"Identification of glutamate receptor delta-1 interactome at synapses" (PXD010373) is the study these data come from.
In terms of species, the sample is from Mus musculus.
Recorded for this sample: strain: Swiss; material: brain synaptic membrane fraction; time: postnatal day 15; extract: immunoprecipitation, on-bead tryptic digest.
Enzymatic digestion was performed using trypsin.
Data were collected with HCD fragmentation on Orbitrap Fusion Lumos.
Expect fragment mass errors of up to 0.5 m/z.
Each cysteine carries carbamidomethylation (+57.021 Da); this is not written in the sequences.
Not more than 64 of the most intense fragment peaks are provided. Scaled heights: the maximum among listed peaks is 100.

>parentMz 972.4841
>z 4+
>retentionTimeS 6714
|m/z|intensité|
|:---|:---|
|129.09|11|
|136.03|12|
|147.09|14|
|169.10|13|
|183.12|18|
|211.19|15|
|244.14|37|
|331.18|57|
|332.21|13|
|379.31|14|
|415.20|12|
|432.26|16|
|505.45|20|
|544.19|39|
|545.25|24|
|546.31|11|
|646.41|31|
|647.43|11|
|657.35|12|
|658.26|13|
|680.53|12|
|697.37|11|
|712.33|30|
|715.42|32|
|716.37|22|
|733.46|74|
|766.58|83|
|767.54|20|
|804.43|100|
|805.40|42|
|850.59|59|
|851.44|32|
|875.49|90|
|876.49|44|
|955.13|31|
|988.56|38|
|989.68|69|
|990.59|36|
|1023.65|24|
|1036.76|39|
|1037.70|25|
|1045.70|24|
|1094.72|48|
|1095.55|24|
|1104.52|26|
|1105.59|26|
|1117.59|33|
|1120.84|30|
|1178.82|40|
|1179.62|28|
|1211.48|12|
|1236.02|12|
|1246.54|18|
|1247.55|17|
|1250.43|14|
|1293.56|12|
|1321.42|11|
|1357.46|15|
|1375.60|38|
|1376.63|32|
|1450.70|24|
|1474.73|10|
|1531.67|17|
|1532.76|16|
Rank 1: unknown
Observed mass: 3885.907 Da